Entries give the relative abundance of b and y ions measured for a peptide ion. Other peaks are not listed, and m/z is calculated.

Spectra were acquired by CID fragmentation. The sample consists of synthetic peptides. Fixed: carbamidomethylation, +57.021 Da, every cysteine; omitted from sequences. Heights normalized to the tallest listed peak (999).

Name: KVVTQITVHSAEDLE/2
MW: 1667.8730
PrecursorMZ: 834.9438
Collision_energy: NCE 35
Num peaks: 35
261.1445 20 y_2
327.2391 30 b_3
385.7422 10 b_7++
428.2867 20 b_4
500.7327 10 y_9++
503.8058 20 b_9++
505.2140 30 y_4
547.3218 20 b_10++
556.3453 80 b_5
557.2748 30 y_10++
576.2512 30 y_5
582.8404 120 b_11++
621.3041 20 y_11++
647.3617 210 b_12++
663.2832 40 y_6
669.4294 250 b_6
671.8279 30 y_12++
704.8752 709 b_13++
721.3621 60 y_13++
761.4172 999 b_14++
770.4771 260 b_7
800.3421 350 y_7
869.5455 230 b_8
899.4105 80 y_8
1000.4582 200 y_9
1006.6044 170 b_9
1093.6365 50 b_10
1113.5422 80 y_10
1164.6736 70 b_11
1241.6008 30 y_11
1293.7162 60 b_12
1342.6486 70 y_12
1408.7430 30 b_13
1441.7169 60 y_13
1540.7853 40 y_14

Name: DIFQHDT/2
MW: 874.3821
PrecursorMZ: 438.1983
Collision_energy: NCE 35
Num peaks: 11
229.1183 450 b_2
235.0925 20 y_2
324.1428 120 y_5++
372.1514 130 y_3
376.1867 50 b_3
378.6692 130 b_6++
500.2100 100 y_4
504.2453 30 b_4
641.3042 30 b_5
647.2784 999 y_5
756.3311 80 b_6

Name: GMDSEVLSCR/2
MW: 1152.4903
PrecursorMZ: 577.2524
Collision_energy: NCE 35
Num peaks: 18
175.1190 17 y_1
189.0692 67 b_2
304.0962 83 b_3
335.1496 216 y_2
391.1282 67 b_4
422.1816 999 y_3
483.2215 100 y_8++
520.1708 316 b_5
535.2657 766 y_4
548.7417 67 y_9++
619.2392 383 b_6
634.3341 533 y_5
732.3232 599 b_7
763.3767 117 y_6
819.3553 183 b_8
850.4088 117 y_7
965.4357 183 y_8
979.3859 67 b_9

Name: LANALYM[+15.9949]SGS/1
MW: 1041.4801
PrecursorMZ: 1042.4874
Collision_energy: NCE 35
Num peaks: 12
370.2085 10 b_4
397.1388 40 y_4
483.2926 70 b_5
560.2021 440 y_5
646.3559 330 b_6
673.2861 130 y_6
744.3232 140 y_7
793.3913 450 b_7
858.3662 350 y_8
880.4233 470 b_8
929.4033 20 y_9
937.4448 999 b_9

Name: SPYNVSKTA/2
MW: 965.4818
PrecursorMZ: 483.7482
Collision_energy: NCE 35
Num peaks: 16
185.0921 81 b_2
191.1026 242 y_2
319.1976 161 y_3
348.1554 177 b_3
391.7058 258 y_7++
406.2296 999 y_4
439.2243 387 b_8++
440.2322 532 y_8++
462.1983 226 b_4
505.2980 226 y_5
561.2667 322 b_5
619.3409 370 y_6
648.2988 129 b_6
776.3937 596 b_7
782.4043 290 y_7
877.4414 32 b_8

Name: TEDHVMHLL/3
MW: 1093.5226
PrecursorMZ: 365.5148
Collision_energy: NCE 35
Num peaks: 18
132.1019 110 y_1
231.0975 140 b_2
242.0953 60 b_4++
245.1860 90 y_2
291.6295 40 b_5++
306.6805 130 y_5++
346.1245 30 b_3
357.1498 170 b_6++
375.2100 60 y_6++
382.2449 30 y_3
425.6793 340 b_7++
432.7234 999 y_7++
482.2213 490 b_8++
483.1834 250 b_4
497.2448 509 y_8++
513.2853 80 y_4
612.3538 40 y_5
850.3512 10 b_7

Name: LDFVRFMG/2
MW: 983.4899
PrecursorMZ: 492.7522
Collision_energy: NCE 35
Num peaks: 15
207.0798 60 y_2
229.1183 380 b_2
354.1482 70 y_3
376.1867 150 b_3
378.6967 310 y_6++
389.7159 30 b_6++
436.2102 40 y_7++
455.2362 999 b_7++
475.2551 400 b_4
510.2493 350 y_4
609.3177 340 y_5
631.3562 120 b_5
756.3862 869 y_6
778.4246 140 b_6
871.4131 90 y_7

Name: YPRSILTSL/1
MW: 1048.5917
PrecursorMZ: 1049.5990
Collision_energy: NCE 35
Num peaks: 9
417.2245 80 b_3
504.2565 60 b_4
617.3406 60 b_5
633.3818 50 y_6
730.4246 90 b_6
789.4828 999 y_7
831.4723 80 b_7
886.5356 110 y_8
918.5043 480 b_8

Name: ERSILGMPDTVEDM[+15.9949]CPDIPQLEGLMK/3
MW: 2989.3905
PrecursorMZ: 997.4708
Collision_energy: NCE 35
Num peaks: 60
373.1830 40 b_3
391.2374 20 y_3
394.2102 20 b_7++
409.7257 20 y_7++
442.7366 20 b_8++
448.2588 90 y_4
458.2520 70 y_8++
486.2671 60 b_4
500.2500 20 b_9++
514.7941 30 y_9++
550.7739 50 b_10++
572.3076 20 y_10++
577.3014 50 y_5
599.3511 170 b_5
600.3081 80 b_11++
620.8339 70 y_11++
656.3726 70 b_6
664.8294 70 b_12++
690.3855 80 y_6
700.8492 110 y_12++
722.3428 50 b_13++
774.3669 100 y_13++
787.4131 539 b_7
795.8605 40 b_14++
818.4440 90 y_7
875.8759 110 b_15++
884.4658 120 b_8
896.4017 100 y_15++
915.4968 999 y_8
924.4023 80 b_16++
945.9359 110 y_16++
981.9157 150 b_17++
1028.5809 90 y_9
1038.4578 250 b_18++
1053.9733 90 y_18++
1086.9841 50 b_19++
1100.5405 180 b_10
1102.4996 709 y_19++
1143.6078 80 y_10
1151.0134 130 b_20++
1168.0199 80 y_20++
1196.5306 170 y_21++
1199.6089 170 b_11
1207.5554 90 b_21++
1240.6606 450 y_11
1272.0768 130 b_22++
1300.5875 70 b_23++
1309.6146 60 y_23++
1328.6515 90 b_12
1353.1306 40 y_24++
1357.1295 20 b_24++
1400.6913 90 y_12
1422.6498 50 b_25++
1431.1813 20 y_25++
1443.6785 50 b_13
1547.7267 30 y_13
1590.7139 50 b_14
1662.7535 20 y_14
1750.7445 30 b_15
1791.7961 30 y_15

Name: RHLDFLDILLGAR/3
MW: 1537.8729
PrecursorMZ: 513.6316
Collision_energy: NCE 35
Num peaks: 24
175.1190 30 y_1
246.1561 30 y_2
265.1765 20 y_5++
303.1775 679 y_3
321.7185 20 y_6++
335.1770 20 b_5++
379.2320 20 y_7++
391.7190 60 b_6++
416.2616 450 y_4
449.2325 150 b_7++
505.7745 270 b_8++
522.2783 10 b_4
529.3456 250 y_5
562.3166 509 b_9++
618.8586 999 b_10++
642.4297 50 y_6
647.3693 120 b_11++
669.3467 30 b_5
682.8879 40 b_12++
757.4567 80 y_7
782.4308 30 b_6
897.4577 70 b_7
1010.5418 50 b_8
1123.6259 20 b_9

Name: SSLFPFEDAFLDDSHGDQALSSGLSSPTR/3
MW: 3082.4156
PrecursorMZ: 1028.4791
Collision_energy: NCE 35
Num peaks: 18
435.2238 30 b_4
460.2514 10 y_4
547.2834 10 y_5
717.3890 10 y_7
800.3897 10 y_16++
804.4210 10 y_8
857.9032 20 y_17++
891.4531 30 y_9
915.4166 30 y_18++
971.9587 10 y_19++
1004.5371 20 y_10
1045.4929 20 y_20++
1081.0115 30 y_21++
1096.9922 10 b_20++
1138.5249 40 y_22++
1203.6328 40 y_12
1276.5804 40 y_24++
1325.1068 999 y_25++

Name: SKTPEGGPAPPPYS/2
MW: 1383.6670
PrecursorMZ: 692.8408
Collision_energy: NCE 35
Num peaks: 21
216.1343 30 b_2
317.1819 60 b_3
366.1660 70 y_3
463.2187 190 y_4
510.2614 30 b_11++
543.2773 110 b_5
558.7878 40 b_12++
560.2715 999 y_5
600.2988 50 b_6
631.3086 250 y_6
640.3195 370 b_13++
649.3248 30 y_13++
657.3203 70 b_7
728.3614 30 y_7
785.3828 70 y_8
825.4101 939 b_9
842.4043 130 y_9
922.4629 150 b_10
1019.5156 100 b_11
1068.4996 210 y_11
1169.5474 150 y_12